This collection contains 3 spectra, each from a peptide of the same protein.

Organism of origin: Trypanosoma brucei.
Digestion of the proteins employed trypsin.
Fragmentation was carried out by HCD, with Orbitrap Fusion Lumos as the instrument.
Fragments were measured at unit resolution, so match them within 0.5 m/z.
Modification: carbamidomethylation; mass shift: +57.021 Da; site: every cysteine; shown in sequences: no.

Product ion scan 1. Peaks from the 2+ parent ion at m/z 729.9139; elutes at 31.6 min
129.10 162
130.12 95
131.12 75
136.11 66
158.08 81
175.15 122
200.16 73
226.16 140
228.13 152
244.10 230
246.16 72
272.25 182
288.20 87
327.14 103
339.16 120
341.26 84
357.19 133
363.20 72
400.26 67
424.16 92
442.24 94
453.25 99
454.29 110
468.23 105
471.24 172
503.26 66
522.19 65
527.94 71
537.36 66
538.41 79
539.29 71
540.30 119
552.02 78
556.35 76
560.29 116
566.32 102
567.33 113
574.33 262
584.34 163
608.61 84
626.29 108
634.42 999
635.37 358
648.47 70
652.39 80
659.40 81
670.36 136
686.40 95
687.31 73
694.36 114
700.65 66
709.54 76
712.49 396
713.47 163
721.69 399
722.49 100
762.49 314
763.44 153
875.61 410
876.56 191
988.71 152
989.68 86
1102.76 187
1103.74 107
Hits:
#1 ENLNILKPHQPR | 0.99
Annotation: 175.15: y1; 272.25: y2; 400.26: y3; 537.36: y4; 634.42: y5; 762.49: y6; 875.61: y7; 988.71: y8; 1102.76: y9; 552.02: y9^2; 608.61: y10^2; 244.10: b2; 357.19: b3; 471.24: b4; 584.34: b5; 226.16: b2-H2O; 339.16: b3-H2O; 453.25: b4-H2O; 454.29: b4-NH3; 566.32: b5-H2O; 567.33: b5-NH3; 556.35: a5; 635.37: y5 M+1; 763.44: y6 M+1; 876.56: y7 M+1; 989.68: y8 M+1; 1103.74: y9 M+1

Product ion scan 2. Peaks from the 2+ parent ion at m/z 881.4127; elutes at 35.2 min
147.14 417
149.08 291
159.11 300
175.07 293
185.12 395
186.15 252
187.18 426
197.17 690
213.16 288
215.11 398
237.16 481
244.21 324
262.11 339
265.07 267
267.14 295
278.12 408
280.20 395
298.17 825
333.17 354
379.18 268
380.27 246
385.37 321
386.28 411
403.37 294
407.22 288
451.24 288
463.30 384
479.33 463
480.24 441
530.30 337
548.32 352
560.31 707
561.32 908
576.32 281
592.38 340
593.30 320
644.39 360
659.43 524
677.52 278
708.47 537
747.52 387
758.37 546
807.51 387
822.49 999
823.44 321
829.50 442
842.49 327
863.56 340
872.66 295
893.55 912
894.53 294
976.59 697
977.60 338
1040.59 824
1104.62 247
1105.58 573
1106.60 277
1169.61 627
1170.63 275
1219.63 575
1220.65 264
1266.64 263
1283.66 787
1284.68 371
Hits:
#1 ITTYNEFANM[Oxidation]GTQQK | 0.99
Annotation: 147.14: y1; 403.37: y3; 561.32: y5; 708.47: y6; 822.49: y7; 893.55: y8; 1040.59: y9; 1169.61: y10; 1283.66: y11; 215.11: b2; 479.33: b4; 1266.64: y11-NH3; 197.17: b2-H2O; 576.32: b5-NH3; 187.18: a2; 451.24: a4; 872.66: precursor-H2O^2; 823.44: y7 M+1; 894.53: y8 M+1; 1170.63: y10 M+1; 1284.68: y11 M+1

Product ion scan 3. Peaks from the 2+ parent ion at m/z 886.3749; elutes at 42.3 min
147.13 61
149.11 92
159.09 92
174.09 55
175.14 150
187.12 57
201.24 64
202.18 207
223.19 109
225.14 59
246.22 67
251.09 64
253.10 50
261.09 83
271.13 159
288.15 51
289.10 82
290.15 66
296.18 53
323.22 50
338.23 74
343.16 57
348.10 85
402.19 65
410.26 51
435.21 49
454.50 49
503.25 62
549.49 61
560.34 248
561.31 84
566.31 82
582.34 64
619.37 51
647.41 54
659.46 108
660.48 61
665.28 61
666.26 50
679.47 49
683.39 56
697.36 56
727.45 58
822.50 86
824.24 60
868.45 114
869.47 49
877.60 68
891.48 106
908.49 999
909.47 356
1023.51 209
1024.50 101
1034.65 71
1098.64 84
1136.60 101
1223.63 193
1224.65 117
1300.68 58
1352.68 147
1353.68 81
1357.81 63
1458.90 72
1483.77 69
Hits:
#1 NSSMESLDPNMNNYR | 0.99
Annotation: 175.14: y1; 338.23: y2; 566.31: y4; 697.36: y5; 908.49: y7; 1023.51: y8; 1136.60: y9; 1223.63: y10; 1352.68: y11; 1483.77: y12; 202.18: b2; 289.10: b3; 435.21: y3-NH3; 679.47: y5-H2O; 891.48: y7-NH3; 503.25: y8-H2O^2; 271.13: b3-H2O; 402.19: b4-H2O; 619.37: b6-NH3; 174.09: a2; 261.09: a3; 877.60: precursor-H2O^2; 909.47: y7 M+1; 1024.50: y8 M+1; 1224.65: y10 M+1; 1353.68: y11 M+1

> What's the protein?
Paraflagellar rod component, putative (Tb11.01.5100, Q382I7).

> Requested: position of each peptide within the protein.
ENLNILKPHQPR (140-151), ITTYNEFANMGTQQK (361-375), NSSMESLDPNMNNYR (463-477).

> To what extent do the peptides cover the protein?
They account for 42 of the protein's 592 residues (7%).